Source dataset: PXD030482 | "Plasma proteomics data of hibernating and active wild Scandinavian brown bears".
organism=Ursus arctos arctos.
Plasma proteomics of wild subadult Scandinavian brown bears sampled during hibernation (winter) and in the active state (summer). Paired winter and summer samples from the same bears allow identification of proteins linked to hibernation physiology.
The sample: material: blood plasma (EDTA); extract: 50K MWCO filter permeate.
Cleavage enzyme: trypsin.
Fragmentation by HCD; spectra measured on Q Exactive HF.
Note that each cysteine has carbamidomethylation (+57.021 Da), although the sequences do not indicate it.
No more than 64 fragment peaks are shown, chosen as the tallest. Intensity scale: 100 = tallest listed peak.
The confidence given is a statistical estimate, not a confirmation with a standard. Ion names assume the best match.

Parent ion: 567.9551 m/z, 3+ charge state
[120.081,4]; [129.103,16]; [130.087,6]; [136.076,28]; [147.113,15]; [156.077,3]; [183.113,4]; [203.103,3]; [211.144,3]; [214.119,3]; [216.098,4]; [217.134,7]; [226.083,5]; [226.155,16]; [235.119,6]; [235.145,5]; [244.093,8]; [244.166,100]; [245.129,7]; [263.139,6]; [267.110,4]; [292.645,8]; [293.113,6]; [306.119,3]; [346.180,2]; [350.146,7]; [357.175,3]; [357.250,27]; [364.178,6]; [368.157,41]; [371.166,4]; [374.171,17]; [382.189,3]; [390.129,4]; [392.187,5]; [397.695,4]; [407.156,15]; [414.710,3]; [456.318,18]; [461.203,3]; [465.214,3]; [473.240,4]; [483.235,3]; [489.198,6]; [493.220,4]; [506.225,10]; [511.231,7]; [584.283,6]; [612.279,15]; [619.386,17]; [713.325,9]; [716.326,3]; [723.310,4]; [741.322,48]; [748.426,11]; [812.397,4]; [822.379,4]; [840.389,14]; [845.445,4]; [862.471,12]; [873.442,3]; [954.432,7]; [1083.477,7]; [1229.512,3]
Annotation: immonium F (120.08) | y(1)-H2O (129.10) | y(1)-NH3 (130.09) | immonium Y (136.08) | y(1) (147.11) | a(2) (203.10) | internal LP (211.14) | internal VN (214.12) | internal NE-CO (216.10) | internal PF-CO (217.13) | internal NE-H2O (226.08) | y(2)-H2O (226.16) | internal HP (235.12) | internal YV-CO (235.15) | internal NE (244.09) | y(2) (244.17) | internal PF (245.13) | internal YV (263.14) | internal EH (267.11) | internal EY (293.11) | b(3)-H2O (350.15) | y(3) (357.25) | b(3) (368.16) | b(6)²⁺ (371.17) | internal PFE (374.17) | internal HPF (382.19) | internal NEY (407.16) | y(4) (456.32) | b(4) (465.21) | internal PFEV (473.24) | internal VNEY (506.23) | internal EHPF (511.23) | a(5) (584.28) | b(5) (612.28) | y(5) (619.39) | a(6) (713.33) | internal PFEVNE (716.33) | b(6)-H2O (723.31) | b(6) (741.32) | y(6) (748.43) | a(7) (812.40) | b(7)-H2O (822.38) | b(7) (840.39) | y(7)-NH3 (845.45) | y(7) (862.47) | b(8) (954.43) | b(9) (1083.48) | b(10)-NH3 (1229.51)
First choice: TEHPFEVNEYVLPK (0.99)
PTMs: none
Formula: C79H116N18O24
Backbone bonds with an ion: 11 of 13
Order taken from the database: T1-H3